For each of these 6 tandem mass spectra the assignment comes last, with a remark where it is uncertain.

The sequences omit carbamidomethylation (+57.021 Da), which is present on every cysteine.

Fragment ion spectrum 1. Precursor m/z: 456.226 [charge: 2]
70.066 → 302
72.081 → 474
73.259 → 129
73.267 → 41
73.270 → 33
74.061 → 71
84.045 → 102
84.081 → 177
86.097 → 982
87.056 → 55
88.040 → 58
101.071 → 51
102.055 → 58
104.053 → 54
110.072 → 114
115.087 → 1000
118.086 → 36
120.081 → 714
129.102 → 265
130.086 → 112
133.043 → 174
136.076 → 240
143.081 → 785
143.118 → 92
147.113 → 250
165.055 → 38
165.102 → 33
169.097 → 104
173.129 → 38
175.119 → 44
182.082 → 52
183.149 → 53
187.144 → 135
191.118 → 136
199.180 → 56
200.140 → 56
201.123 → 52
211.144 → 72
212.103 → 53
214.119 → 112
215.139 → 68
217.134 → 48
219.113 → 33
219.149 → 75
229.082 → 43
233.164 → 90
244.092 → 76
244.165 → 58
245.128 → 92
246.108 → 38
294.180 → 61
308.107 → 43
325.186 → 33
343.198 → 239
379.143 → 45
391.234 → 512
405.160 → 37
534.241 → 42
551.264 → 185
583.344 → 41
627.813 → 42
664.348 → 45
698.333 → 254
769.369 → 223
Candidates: unknown

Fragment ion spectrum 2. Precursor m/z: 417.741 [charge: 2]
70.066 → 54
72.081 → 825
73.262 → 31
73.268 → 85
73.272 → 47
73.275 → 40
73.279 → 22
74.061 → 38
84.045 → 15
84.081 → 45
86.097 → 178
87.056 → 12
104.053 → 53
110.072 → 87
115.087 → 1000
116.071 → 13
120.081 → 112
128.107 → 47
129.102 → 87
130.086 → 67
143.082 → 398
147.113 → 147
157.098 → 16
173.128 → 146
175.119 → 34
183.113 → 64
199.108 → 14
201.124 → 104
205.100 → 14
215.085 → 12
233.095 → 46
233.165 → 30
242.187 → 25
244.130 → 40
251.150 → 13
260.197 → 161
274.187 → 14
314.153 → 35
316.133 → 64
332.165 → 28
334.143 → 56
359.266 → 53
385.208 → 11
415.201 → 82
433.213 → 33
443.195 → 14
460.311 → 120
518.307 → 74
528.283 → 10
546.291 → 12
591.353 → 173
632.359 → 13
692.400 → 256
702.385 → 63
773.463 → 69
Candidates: no confident match

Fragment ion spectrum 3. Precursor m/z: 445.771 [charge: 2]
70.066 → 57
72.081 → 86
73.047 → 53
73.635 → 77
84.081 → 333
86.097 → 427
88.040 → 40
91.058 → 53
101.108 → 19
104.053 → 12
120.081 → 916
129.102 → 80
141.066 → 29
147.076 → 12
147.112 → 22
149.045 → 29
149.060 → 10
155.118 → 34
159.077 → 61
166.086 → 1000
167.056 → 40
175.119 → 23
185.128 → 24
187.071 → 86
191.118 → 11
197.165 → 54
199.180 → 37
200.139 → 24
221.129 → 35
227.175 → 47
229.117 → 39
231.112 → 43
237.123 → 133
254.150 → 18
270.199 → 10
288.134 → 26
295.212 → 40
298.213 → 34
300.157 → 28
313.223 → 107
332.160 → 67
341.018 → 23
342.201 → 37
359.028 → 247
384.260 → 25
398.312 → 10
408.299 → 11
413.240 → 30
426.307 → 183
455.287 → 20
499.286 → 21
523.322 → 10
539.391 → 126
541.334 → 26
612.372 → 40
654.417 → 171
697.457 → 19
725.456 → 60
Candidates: none found

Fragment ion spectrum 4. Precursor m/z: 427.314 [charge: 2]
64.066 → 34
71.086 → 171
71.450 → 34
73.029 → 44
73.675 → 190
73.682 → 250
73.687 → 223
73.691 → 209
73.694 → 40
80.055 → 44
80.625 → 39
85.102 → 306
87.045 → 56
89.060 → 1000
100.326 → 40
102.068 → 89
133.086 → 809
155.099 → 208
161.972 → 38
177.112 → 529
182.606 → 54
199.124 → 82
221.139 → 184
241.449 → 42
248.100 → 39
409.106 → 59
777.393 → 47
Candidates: unassigned

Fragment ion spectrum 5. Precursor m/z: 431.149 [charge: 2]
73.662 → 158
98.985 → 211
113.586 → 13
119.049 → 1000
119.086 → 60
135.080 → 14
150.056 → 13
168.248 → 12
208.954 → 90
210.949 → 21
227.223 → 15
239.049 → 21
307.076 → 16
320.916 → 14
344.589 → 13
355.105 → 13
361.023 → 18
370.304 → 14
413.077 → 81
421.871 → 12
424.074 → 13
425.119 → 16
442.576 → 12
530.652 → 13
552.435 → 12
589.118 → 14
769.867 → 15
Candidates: not identified

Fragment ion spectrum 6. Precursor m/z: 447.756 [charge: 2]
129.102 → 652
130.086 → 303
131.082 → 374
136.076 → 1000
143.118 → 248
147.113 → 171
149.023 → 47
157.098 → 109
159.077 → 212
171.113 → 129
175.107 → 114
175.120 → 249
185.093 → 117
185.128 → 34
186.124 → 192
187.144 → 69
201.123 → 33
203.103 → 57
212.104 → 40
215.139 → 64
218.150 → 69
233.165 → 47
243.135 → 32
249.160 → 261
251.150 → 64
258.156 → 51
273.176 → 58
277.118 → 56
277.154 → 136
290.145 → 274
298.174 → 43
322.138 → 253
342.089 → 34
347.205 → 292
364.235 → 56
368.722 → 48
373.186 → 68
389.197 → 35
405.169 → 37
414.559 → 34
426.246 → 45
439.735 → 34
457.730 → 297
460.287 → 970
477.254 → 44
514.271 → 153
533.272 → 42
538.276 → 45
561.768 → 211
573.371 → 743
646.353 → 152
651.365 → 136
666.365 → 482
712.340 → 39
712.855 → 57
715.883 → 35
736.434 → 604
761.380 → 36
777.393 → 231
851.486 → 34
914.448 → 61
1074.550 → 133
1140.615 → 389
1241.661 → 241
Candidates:
* SAYLLTAR: 70%
* anything else: 30%
Annotation: 175.120: y1 +R, 347.205: y3 +TA, 460.287: y4 +L, 573.371: y5 +L, 736.434: y6 +Y, 368.722: y6^2, 159.077: b2 +SA, 322.138: b3 +Y, 131.082: a2, 187.144: int(LT-CO), 215.139: int(LT), 249.160: int(YL-CO), 277.154: int(YL), 136.076: imm(Y)

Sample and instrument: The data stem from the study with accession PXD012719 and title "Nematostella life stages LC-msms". The origin of the sample is Nematostella vectensis. Peptides were produced with trypsin as the protease. Instrument = Q Exactive. The software merged each recognised isotope cluster into one peak at charge 1.